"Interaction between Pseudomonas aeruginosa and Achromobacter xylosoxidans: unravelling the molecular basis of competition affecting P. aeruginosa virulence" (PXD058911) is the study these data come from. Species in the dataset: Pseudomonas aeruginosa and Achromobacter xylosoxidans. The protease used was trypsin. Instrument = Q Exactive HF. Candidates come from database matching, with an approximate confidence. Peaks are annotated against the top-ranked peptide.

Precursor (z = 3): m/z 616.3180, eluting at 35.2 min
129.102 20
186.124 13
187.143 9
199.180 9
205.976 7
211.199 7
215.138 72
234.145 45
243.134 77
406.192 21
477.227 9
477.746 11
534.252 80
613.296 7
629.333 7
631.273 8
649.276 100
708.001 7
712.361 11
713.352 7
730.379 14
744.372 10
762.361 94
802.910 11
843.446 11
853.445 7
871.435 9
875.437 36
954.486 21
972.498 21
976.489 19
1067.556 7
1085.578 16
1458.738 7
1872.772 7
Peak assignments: y2 +SK at 234.145; y4 +GD at 406.192; y5 +A at 477.227; y6 +G at 534.252; y7 +D at 649.276; y8 +I at 762.361; y9 +I at 875.437; y10 +T at 976.489; y16(2+) at 802.910; b2 +IE at 243.134; b8 at 871.435; b9 +T at 972.498; b10 +I at 1085.578; y1-H2O at 129.102; y7-H2O at 631.273; y15-H2O(2+) at 744.372; b8-H2O at 853.445; b9-H2O at 954.486; b9-H2O(2+) at 477.746; b10-H2O at 1067.556; b14-H2O(2+) at 712.361; a2 at 215.138; GK internal at 186.124
Candidate peptides:
1. IEVGKENTTIIDGAGDSK - 0.99
Modified residues: none
Elemental formula: C77H131N21O31
Calculated mass: 1845.9320 Da
Intensity explained: 88%
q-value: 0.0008
Taxon: Alcaligenes xylosoxydans
Order taken from the database: I1-E2, V3-T8, G15-D16, S17-K18